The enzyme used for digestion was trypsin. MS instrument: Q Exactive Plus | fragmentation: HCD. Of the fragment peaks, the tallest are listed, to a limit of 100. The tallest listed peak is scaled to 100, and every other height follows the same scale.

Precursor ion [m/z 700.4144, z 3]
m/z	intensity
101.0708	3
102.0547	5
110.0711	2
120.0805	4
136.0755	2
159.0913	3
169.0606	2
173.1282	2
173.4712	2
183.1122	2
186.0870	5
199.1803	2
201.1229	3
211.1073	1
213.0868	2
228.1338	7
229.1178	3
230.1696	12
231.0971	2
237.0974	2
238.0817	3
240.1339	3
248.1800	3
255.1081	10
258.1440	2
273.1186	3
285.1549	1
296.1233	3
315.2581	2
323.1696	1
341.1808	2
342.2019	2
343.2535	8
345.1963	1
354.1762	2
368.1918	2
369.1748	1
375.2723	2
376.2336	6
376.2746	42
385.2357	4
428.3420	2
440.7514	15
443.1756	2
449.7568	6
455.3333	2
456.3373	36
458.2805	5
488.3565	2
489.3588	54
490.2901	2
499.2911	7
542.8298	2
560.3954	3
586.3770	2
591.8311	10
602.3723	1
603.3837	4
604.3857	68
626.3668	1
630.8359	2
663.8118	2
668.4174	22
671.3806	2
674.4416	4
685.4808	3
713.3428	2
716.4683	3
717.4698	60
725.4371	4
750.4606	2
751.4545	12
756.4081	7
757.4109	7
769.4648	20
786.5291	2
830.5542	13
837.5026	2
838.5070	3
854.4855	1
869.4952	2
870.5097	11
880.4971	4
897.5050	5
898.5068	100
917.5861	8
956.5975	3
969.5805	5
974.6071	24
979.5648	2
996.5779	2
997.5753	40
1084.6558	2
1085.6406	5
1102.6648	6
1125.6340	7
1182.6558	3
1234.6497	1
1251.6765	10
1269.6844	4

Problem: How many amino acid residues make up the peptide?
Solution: It has 15 residues.

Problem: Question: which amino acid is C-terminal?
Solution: K (lysine).

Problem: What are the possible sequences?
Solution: (+229.16)-LLPDTEVQGSLLDLK(+229.16) - very strong

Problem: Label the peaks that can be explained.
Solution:
  101.07 immonium Q
  102.05 immonium E
  173.13 internal-SL-CO
  183.11 internal-SL-H2O
  186.09 internal-QG
  201.12 internal-SL
  211.11 internal-EV-H2O
  213.09 internal-PD
  228.13 internal-VQ
  229.12 internal-EV
  230.17 cleaved tag
  231.10 internal-TE
  240.13 internal-GSL-H2O
  255.11 internal-QGS-H2O
  258.14 internal-GSL
  273.12 internal-QGS
  285.15 internal-VQG
  315.26 a1
  342.20 internal-LLD
  343.25 b1
  376.27 y1
  428.34 a2
  443.18 internal-PDTE
  456.34 b2
  489.36 y2
  542.83 y8-H2O^2+
  586.38 y3-H2O
  604.39 y3
  668.42 b4
  717.47 y4
  751.45 b5-H2O
  769.46 b5
  830.55 y5
  870.51 a6
  880.50 b6-H2O
  898.51 b6
  917.59 y6
  956.60 y7-H2O
  969.58 a7
  974.61 y7
  979.56 b7-H2O
  997.58 b7
  1084.66 y8-H2O
  1085.64 y8-NH3
  1102.66 y8
  1125.63 b8
  1182.66 b9
  1251.68 b10-H2O
  1269.68 b10
Likely interfering peptide: (+229.16)-DIPSNIQNFYNALK(+229.16) (3+, m/z 699.06): b2 458.28, y3 560.40, y4 674.44, b5 756.41, y5 837.50, b6 869.50